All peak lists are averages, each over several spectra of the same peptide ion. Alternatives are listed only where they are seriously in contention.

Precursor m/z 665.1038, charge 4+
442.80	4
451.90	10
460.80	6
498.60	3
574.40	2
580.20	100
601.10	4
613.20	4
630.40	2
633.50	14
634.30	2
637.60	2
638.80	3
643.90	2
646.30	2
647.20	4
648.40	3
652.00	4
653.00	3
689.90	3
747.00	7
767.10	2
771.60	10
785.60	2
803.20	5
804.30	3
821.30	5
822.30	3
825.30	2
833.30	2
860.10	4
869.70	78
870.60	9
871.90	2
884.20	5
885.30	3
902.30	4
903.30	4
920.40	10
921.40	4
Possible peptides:
1. EVLNYTTVPVYLPEITIGAHQGSR (confidence 90%)
Modified residues: none | Chemical formula: C120H189N31O37 | Theoretical neutral mass: 2656.3861 Da | Backbone bonds with an ion: 5 of 23 | Protein match: NADH dehydrogenase [ubiquinone] 1 alpha subcomplex subunit 10, mitochondrial (Ndufa10, Q561S0) | Protein positions: 303-326 | Order taken from the database: E1-V8, P9-V10, P13-T16, I17-R24
Matched peaks:
mz,ion
825.30,y8
633.50,y12^2
689.90,y13^2
771.60,y14^2
869.70,y16^2
580.20,y16^3
920.40,b8
921.40,b8 isotope

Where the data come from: Derived from Rattus norvegicus. Fragmented using CID. Fragments were measured at unit resolution, so match them within 0.5 m/z.